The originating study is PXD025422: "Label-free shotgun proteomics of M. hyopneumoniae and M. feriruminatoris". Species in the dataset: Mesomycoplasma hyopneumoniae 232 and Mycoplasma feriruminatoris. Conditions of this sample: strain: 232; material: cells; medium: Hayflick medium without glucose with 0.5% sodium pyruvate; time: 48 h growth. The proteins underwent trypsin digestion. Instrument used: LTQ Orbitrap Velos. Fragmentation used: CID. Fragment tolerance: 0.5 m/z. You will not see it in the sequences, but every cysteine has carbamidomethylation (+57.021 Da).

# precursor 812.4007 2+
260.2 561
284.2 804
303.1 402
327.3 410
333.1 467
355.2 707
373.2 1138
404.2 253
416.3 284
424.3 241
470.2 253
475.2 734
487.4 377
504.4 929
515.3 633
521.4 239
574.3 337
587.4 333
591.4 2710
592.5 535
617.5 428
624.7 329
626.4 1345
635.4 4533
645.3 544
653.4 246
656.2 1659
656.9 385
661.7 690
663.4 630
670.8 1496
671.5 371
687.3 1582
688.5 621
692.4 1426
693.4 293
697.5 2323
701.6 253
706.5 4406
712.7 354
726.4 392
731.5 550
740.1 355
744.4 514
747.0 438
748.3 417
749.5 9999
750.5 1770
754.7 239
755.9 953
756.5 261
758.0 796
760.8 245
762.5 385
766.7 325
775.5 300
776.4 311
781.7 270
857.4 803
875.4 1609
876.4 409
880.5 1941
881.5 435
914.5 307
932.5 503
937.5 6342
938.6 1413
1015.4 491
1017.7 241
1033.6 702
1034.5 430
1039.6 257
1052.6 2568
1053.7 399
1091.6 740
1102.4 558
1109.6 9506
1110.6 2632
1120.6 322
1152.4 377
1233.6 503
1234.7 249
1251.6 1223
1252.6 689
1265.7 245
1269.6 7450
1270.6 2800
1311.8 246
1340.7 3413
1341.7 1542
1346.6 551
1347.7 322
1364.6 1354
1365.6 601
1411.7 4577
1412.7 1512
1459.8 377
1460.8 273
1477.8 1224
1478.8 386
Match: IVAACGN(+0.98)GMGTSMIIK
Assignment confidence: 99%
Formula: C67H118N18O22S3 | Mass error: +2.4 ppm | Intensity explained: 85% | Bond coverage: 15 of 15 | Source protein: Pentitol phosphotransferase enzyme II, B component (sgaB, Q600R7) | Position in protein: 5-20 | Taxon: Mesomycoplasma hyopneumoniae | Precursor neutral mass: 1622.787 Da
Identified fragments: 749.5 y7 | 1109.6 y11 | 1269.6 y12 | 937.5 y9 | 1411.7 y14 | 635.4 y12^2+ | 706.5 y14^2+ | 1340.7 y13 | 1270.6 y12 isotope | 591.4 y5 | 1110.6 y11 isotope | 1052.6 y10 | 697.5 y14-H2O^2+ | 880.5 y8 | 750.5 y7 isotope | 875.4 b9 | 687.3 b7 | 1341.7 y13 isotope | 1412.7 y14 isotope | 670.8 y13^2+ | 692.4 y6 | 938.6 y9 isotope | 1364.6 b14 | 626.4 y12-H2O^2+ | 1477.8 b15 | 1251.6 b13 or y12-H2O | 373.2 y3 | 755.9 y15^2+ | 504.4 y4 | 284.2 b3 | 857.4 b9-H2O | 1091.6 y11-H2O | 355.2 b4 | 1033.6 b11 | 515.3 b5 | 688.5 b7 isotope | 1365.6 b14 isotope | 260.2 y2 | 1346.6 b14-H2O | 731.5 y7-H2O | 592.5 y5 isotope | 744.4 b8 | 1233.6 b13-H2O | 932.5 b10 | 1015.4 b11-H2O | 881.5 y8 isotope | 327.3 a4 | 876.4 b9 isotope | 1053.7 y10 isotope | 726.4 b8-H2O | 1478.8 b15 isotope | 1459.8 b15-H2O | 1120.6 b12 | 914.5 b10-H2O | 693.4 y6 isotope | 1234.7 b13-H2O isotope